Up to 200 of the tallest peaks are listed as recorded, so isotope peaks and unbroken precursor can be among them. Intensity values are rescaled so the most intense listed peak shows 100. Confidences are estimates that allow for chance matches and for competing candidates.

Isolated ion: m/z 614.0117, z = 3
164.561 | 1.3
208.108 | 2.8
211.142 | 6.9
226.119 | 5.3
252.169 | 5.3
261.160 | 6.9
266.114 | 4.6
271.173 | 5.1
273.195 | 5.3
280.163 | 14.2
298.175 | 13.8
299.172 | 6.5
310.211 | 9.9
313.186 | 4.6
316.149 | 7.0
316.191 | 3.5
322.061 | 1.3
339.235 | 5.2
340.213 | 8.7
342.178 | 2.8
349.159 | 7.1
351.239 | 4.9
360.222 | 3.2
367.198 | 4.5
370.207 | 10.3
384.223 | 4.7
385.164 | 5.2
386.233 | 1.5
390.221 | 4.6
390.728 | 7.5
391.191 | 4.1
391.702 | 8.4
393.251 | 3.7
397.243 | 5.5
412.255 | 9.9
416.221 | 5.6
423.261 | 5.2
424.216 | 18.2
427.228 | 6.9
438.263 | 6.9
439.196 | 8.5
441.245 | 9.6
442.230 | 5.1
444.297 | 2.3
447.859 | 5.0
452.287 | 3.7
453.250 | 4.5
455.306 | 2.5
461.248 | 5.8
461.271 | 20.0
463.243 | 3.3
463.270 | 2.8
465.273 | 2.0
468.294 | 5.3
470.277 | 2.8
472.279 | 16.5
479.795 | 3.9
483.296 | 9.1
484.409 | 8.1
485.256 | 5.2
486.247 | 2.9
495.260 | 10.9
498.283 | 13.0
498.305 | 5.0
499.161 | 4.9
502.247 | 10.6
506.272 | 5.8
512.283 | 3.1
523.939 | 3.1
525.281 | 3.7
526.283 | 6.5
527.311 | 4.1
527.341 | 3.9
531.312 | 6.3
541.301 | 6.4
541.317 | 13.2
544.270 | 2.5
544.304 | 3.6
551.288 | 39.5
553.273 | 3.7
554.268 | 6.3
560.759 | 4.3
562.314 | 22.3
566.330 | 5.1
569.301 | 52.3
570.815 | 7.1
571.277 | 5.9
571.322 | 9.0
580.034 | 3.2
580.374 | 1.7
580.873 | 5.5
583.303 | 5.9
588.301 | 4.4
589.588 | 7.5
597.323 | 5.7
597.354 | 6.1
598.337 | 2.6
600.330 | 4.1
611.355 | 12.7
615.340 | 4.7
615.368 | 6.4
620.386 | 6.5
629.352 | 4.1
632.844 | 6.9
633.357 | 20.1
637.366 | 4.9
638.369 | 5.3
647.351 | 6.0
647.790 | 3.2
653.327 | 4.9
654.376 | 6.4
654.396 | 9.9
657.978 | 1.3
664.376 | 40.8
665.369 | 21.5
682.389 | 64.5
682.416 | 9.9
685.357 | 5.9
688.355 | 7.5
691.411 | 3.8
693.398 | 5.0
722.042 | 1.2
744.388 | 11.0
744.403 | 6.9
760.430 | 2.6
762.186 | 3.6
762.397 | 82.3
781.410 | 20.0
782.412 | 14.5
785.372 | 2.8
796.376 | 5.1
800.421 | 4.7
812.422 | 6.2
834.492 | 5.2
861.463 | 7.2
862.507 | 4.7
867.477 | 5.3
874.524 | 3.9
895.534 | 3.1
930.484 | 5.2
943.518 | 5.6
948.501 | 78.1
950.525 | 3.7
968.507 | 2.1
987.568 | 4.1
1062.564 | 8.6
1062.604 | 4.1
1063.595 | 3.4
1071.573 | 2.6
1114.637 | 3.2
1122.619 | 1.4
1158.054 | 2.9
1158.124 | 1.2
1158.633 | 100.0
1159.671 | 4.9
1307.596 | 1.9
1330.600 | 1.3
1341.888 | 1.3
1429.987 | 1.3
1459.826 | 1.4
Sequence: QAALGAGLPLSVEATTVNK
Certainty: near certain, 99%
PTMs: none
Chemical formula: C80H138N22O27
Theoretical neutral mass: 1839.0102 Da
Matched intensity: 53%
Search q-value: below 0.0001
Source protein: Acetyl-CoA acetyltransferase (CCNA_00938, A0A0H3C4Z7)
Location: 71-89
Stretches of unproven order: A2-L4, P9-L10, N18-K19
Marked peaks: y11 = 1158.633, y7 = 762.397, y9 = 948.501, b8 = 682.389, b7 = 569.301, b8-H2O = 664.376, b7-H2O = 551.288, y5 = 562.314, b8-NH3 = 665.369, y6 = 633.357, y4 = 461.271, b5-NH3 = 424.216, int PLS-H2O = 280.163, int PLS = 298.175, y7-H2O = 744.388, b6-NH3 = 495.260, a8 = 654.396, b5 = 441.245, y18+++ = 571.322, y8 = 861.463, y11-H2O++ = 570.815, int SVE = 316.149, int LP = 211.142, y2 = 261.160, int LGAG = 299.172, int PLSVE = 526.283, int PLSVEA = 597.323, int PLSV = 397.243, y9-H2O = 930.484, b4 = 384.223, int AALG = 313.186, b4-NH3 = 367.198, b10-H2O = 874.524, y5-H2O = 544.304, y3 = 360.222, b6 = 512.283

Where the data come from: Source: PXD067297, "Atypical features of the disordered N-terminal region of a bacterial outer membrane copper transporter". Species of origin: Caulobacter vibrioides NA1000. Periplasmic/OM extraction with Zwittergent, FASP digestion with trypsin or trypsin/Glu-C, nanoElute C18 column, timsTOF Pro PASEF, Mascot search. Sample conditions: strain: NA1000; medium: PYE. Proteolysis: trypsin. MS instrument: timsTOF Pro.